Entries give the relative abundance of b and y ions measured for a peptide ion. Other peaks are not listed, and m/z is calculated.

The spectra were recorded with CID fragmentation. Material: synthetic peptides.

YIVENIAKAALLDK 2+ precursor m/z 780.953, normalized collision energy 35
642.880   100 [y12^2], 829.514   75 [y8], 1056.641   49 [y10], 1185.684   38 [y11], 1284.752   36 [y12], 630.382   30 [y6], 758.477   29 [y7], 1186.683   27 [b11], 1414.794   25 [b13], 593.845   21 [b11^2],
942.598   20 [y9], 1073.599   19 [b10], 1299.767   18 [b12], 559.345   17 [y5], 488.308   16 [y4], 732.393   16 [b6], 277.155   14 [b2], 375.224   13 [y3], 699.422   11 [y13^2], 1002.562   11 [b9],
619.309   10 [b5], 262.140   9 [y2], 803.430   9 [b7], 528.824   8 [y10^2], 505.266   7 [b4], 376.223   5 [b3], 501.785   3 [b9^2], 931.525   3 [b8], 650.387   2 [b12^2], 707.901   2 [b13^2]

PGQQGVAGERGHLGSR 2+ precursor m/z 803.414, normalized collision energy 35
626.337   100 [y6], 782.438   96 [y7], 980.491   74 [b10], 569.315   52 [y5], 754.887   52 [y15^2], 598.318   39 [y12^2], 824.390   39 [b9], 283.140   35 [b3], 587.789   35 [b12^2], 1174.571   35 [b12],
662.347   26 [y13^2], 672.842   26 [b14^2], 695.347   26 [b8], 716.358   26 [b15^2], 644.331   22 [b13^2], 726.377   22 [y14^2], 1039.539   22 [y10], 319.172   17 [y3], 411.199   17 [b4], 432.257   17 [y4],
567.289   17 [b6], 968.502   17 [y9], 1037.512   17 [b11], 1431.709   17 [b15], 638.326   13 [b7], 1287.655   13 [b13], 468.220   9 [b5], 484.755   9 [y9^2], 520.273   9 [y10^2], 1195.629   9 [y12],
1344.677   9 [b14], 490.749   4 [b10^2]

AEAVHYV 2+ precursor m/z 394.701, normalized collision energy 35
588.314   100 [y5], 201.087   43 [b2], 517.277   12 [y4], 371.193   8 [b4], 272.124   7 [b3], 418.208   7 [y3], 336.161   5 [b6^2], 671.315   4 [b6], 359.182   3 [y6^2], 281.150   2 [y2],
717.357   2 [y6], 118.086   1 [y1], 294.661   1 [y5^2], 508.251   1 [b5]

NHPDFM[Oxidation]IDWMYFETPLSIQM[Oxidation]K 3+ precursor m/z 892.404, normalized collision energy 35
832.460   100 [y7], 871.853   86 [b13^2], 922.376   80 [b14^2], 1027.445   80 [b16^2], 622.323   48 [y5], 933.507   46 [y8], 807.331   38 [b12^2], 1127.503   36 [b18^2], 1062.550   32 [y9], 733.797   28 [b11^2],
1191.532   27 [b19^2], 1209.618   21 [y10], 1303.523   17 [b10], 422.207   15 [y3], 535.291   15 [y4], 1466.587   15 [b11], 652.265   13 [b10^2], 970.903   13 [b15^2], 686.844   12 [y11^2], 735.407   11 [y6],
1372.682   10 [y11], 605.313   9 [y10^2], 416.733   8 [y7^2], 586.745   7 [b9^2], 1070.961   7 [b17^2], 1172.483   7 [b9], 1265.050   7 [b20^2], 758.293   6 [b6], 986.404   6 [b8], 845.404   5 [y13^2],
1212.552   5 [y19^2], 294.148   4 [y2], 467.257   4 [y8^2], 1164.025   4 [y18^2], 531.779   3 [y9^2], 752.365   3 [y12^2], 959.460   3 [y15^2], 1281.081   3 [y20^2], 1742.698   3 [b13], 493.705   2 [b8^2],
611.257   2 [b5], 1032.978   2 [y16^2], 1106.512   2 [y17^2], 1613.655   2 [b12], 1843.745   1 [b14]

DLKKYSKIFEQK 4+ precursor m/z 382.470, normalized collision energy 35
433.587   100 [y10^3], 471.282   41 [y11^3], 440.250   32 [y7^2], 348.190   27 [y8^3], 460.922   27 [b11^3], 521.782   18 [y8^2], 551.282   18 [y4], 275.171   14 [y2], 418.236   14 [b10^3], 432.253   14 [b7^2],
626.850   14 [b10^2], 147.113   9 [y1], 229.118   9 [b2], 332.687   9 [y5^2], 404.214   9 [y3], 585.830   9 [y9^2], 664.366   9 [y5], 276.145   5 [y4^2], 324.689   5 [b5^2], 485.308   5 [b4]

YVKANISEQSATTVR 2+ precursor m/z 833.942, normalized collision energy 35
702.876   100 [y13^2], 978.485   90 [y9], 1205.612   45 [y11], 1276.649   45 [y12], 689.398   25 [b6], 1091.569   24 [y10], 762.410   20 [y7], 634.352   18 [y6], 891.453   17 [y8], 462.271   13 [b4],
476.283   9 [y4], 752.410   9 [y14^2], 576.314   7 [b5], 547.320   6 [y5], 776.430   6 [b7], 905.473   6 [b8], 1033.531   6 [b9], 375.235   5 [y3], 1191.600   5 [b11], 1404.744   5 [y13],
1492.764   5 [b14], 391.234   4 [b3], 1120.563   4 [b10], 1292.648   4 [b12], 746.886   3 [b14^2], 646.828   2 [b12^2], 274.187   1 [y2], 517.269   1 [b9^2], 560.785   1 [b10^2], 596.304   1 [b11^2],
1393.696   1 [b13]

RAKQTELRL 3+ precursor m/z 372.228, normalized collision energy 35
356.240   100 [b3], 401.287   76 [y3], 357.698   65 [b6^2], 631.377   65 [y5], 530.330   53 [y4], 316.192   35 [y5^2], 228.146   29 [b2], 242.653   24 [b4^2], 288.203   24 [y2], 293.177   18 [b5^2],
484.299   18 [b4], 132.102   12 [y1], 492.291   6 [b8^2]

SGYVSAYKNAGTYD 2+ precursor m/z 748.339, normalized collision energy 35
1089.485   100 [y10], 931.416   87 [y8], 1199.569   76 [b12], 681.820   62 [b13^2], 768.352   49 [y7], 1041.500   45 [b10], 1002.453   42 [y9], 297.108   37 [y2], 728.325   30 [b7], 1098.521   27 [b11],
565.262   25 [b6], 308.124   23 [b3], 407.193   21 [b4], 640.257   17 [y6], 970.463   15 [b9], 455.177   14 [y4], 600.288   14 [b12^2], 704.823   14 [y13^2], 856.420   13 [b8], 494.225   11 [b5],
526.214   11 [y5], 1188.553   11 [y11], 594.780   8 [y11^2], 398.156   7 [y3], 676.312   6 [y12^2], 466.211   4 [y8^2], 549.764   4 [b11^2], 501.730   3 [y9^2], 545.246   3 [y10^2]

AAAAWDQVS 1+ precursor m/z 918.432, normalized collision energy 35
813.389   100 [b8], 714.321   13 [b7], 586.262   5 [b6], 471.235   4 [b5], 776.357   4 [y7], 634.283   3 [y5], 705.320   3 [y6]

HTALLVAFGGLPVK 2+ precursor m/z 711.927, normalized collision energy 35
1184.740   100 [y12], 887.535   95 [y9], 788.466   90 [y8], 1080.620   60 [b11], 1000.619   55 [y10], 343.234   50 [y3], 1276.741   50 [b13], 589.340   40 [b12^2], 635.388   40 [b6], 1113.703   40 [y11],
536.319   35 [b5], 570.361   35 [y6], 1285.788   35 [y13], 717.429   30 [y7], 239.114   25 [b2], 853.493   25 [b8], 1177.673   25 [b12], 423.235   20 [b4], 967.536   20 [b10], 910.515   15 [b9],
456.318   10 [y4], 484.272   10 [b10^2], 513.340   10 [y5], 638.874   10 [b13^2], 310.151   5 [b3], 592.874   5 [y12^2]